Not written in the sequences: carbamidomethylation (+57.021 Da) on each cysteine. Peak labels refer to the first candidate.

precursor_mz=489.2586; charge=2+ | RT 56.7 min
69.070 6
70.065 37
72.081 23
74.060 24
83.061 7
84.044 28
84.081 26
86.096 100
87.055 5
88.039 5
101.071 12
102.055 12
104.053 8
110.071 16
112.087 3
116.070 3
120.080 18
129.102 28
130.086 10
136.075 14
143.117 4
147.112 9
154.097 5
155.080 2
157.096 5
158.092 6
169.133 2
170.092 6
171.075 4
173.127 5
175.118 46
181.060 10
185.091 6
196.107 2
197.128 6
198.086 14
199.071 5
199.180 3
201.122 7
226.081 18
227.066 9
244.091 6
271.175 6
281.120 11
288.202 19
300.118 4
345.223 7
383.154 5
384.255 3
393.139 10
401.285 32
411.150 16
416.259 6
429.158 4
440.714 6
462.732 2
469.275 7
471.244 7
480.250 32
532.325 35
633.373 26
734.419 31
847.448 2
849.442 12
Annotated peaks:
175.118 y1
288.202 y2
401.285 y3
532.325 y4
633.373 y5
734.419 y6
849.442 y7
244.091 b2
158.092 y1-NH3
271.175 y2-NH3
384.255 y3-NH3
226.081 b2-H2O
227.066 b2-NH3
429.158 b4-NH3
101.071 a1
480.250 prec-H2O(2+)
74.060 T immonium
84.044 Q-NH3 immonium
86.096 L/I immonium
88.039 D immonium
104.053 M immonium
112.087 R-NH3 immonium
Sequences that fit:
1. QDTTMLIR (prob. 99%)
Modifications: none; Elemental formula: C40H72N12O14S; Error: +1.5 ppm; Intensity explained: 55%; Cleavages seen: 7 of 7; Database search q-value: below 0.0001; Protein's organism: Mytilus edulis; Measured neutral mass: 976.503 Da; Order not shown by the fragments: none

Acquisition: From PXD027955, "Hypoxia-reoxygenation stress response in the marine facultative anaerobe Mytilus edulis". The sample comes from Mytilus edulis. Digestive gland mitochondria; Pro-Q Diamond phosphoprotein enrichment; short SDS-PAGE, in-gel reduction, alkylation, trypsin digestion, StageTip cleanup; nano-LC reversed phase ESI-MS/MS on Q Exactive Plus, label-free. Enzyme: trypsin.